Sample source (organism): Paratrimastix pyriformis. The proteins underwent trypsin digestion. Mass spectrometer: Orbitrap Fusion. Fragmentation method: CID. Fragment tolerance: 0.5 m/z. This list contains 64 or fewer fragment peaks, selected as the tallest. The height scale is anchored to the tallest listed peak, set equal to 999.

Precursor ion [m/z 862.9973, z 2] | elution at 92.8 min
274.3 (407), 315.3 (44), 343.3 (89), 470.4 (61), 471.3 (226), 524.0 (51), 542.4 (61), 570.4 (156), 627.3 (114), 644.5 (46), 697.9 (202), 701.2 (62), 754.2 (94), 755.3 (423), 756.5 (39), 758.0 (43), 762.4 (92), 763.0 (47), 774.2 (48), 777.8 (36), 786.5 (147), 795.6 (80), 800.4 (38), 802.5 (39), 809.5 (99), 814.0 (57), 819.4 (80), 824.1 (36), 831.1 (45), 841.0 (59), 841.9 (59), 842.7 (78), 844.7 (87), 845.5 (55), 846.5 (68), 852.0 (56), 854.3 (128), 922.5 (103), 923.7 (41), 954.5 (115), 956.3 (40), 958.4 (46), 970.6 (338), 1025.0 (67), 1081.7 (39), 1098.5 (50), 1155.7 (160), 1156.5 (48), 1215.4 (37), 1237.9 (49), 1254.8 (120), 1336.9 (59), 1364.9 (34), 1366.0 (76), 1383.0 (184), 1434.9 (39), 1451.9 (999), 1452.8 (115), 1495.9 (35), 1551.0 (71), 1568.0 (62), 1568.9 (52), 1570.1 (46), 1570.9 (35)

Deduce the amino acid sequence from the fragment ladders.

The neutral mass of the precursor (m/z 862.9973, 2+) is 1723.980 Da.

The y ions, taken from the C-terminus, build up from water plus a proton (19.018):
y2 274.3: +255.3 = a gap that could be R + V
y 644.5: +370.2 = a stretch that the mass alone does not identify
y 802.5: +158.0 = a gap that could be A + S, or G + T
y 970.6: +168.1 = a gap that could be A + P
y 1098.5: +127.9 = Q
y 1155.7: +57.2 = G
y 1254.8: +99.1 = V
y 1383.0: +128.2 = Q
Step from the final y ion to the whole peptide (MH+): 342.0 = L/I with the terminal +229.16

b ladder (N-terminus first), start = proton (1.007):
b1 343.3: +342.3 = L/I with the terminal +229.16
b2 471.3: +128.0 = Q
b 755.3: +284.0 = a gap that could be F + H, or H + M(+15.99), or Q + R
b 1237.9: +482.6 = a stretch that the mass alone does not identify
b 1336.9: +99.0 = V
b 1451.9: +115.0 = D
b 1551.0: +99.1 = V
Mass difference, last b ion to MH+ minus H2O: 156.0 = R

Given the precursor mass, the b ion at 1237.9 and the y ion at 644.5 break bonds that are 156.4 apart: a gap that could be R, or G + V

These singly charged ions give only part of the sequence: (+229.16)-LQVGQ[gap 168.1][gap 158.0][gap 156.4]VDVR. L is written for L/I.

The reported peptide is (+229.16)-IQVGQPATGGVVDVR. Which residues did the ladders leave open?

Gap 168.1 -> PA (168.090)
Gap 158.0 -> TG (158.069)
Gap 156.4 -> GV (156.090)
Calculated mass 1723.978 Da; observed 1723.980 Da.

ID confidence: secure, 99%
Ion assignments: {"y2": 274.3, "y6": 644.5, "y8": 802.5, "y10": 970.6, "y11": 1098.5, "y12": 1155.7, "y13": 1254.8, "y14": 1383.0, "b1": 343.3, "b2": 471.3, "b5": 755.3, "b11": 1237.9, "b12": 1336.9, "b13": 1451.9, "b14": 1551.0, "y4-H2O": 470.4, "y14-H2O": 1364.9, "b13-NH3": 1434.9, "a1": 315.3, "a3": 542.4, "b3 or y5-NH3": 570.4, "b4 or y6-NH3": 627.3, "precursor-H2O 2+": 854.3, "b5 iso1": 756.5, "b13 iso1": 1452.8}